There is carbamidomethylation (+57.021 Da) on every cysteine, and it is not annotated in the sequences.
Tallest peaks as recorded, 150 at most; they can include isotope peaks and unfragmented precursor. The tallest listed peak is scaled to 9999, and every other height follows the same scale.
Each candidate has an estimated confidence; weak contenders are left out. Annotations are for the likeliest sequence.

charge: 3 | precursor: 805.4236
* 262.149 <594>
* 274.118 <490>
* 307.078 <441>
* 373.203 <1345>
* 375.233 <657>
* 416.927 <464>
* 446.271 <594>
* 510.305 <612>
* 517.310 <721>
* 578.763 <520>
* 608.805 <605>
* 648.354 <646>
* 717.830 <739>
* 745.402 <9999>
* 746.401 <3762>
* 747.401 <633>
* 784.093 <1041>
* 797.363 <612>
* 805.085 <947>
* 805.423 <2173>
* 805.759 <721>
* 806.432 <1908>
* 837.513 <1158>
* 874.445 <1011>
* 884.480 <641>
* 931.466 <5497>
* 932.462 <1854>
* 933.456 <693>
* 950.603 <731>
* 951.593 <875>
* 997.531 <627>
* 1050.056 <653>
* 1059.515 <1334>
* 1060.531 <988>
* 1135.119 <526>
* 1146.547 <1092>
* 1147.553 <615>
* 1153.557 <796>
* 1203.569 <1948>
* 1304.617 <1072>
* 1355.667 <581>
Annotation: 262.149 y2 +SR; 375.233 y3 +L; 446.271 y4 +A; 517.310 y5 +A; 648.354 y6 +M; 745.402 y7 +P; 373.203 y7++; 874.445 y8 +E; 931.466 y9 +G; 1059.515 y10 +Q; 1146.547 y11 +S; 1203.569 y12 +G; 1304.617 y13 +T; 837.513 b8; 950.603 b9 +L; 805.423 precursor+++; 510.305 internal PANKV; 746.401 y7 13C; 747.401 y7 13C2; 805.759 precursor+++ 13C; 932.462 y9 13C; 1147.553 y11 13C
Match: IPANKVTILCTGSQGEPMAALSR - very high
Modified residues: only the fixed ones
Error: +1.3 ppm
Matched intensity: 73%
Residues whose order the peaks leave open: I1-I8, S22-R23

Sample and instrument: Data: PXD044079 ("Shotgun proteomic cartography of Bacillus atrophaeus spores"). This sample is of Bacillus atrophaeus ATCC 9372 origin. Recorded for this sample: strain: ATCC 9372; material: spores; extract: SDS-PAGE single band, trypsin digest. The peptides come from proteins digested with trypsin. Instrument used: Q Exactive HF.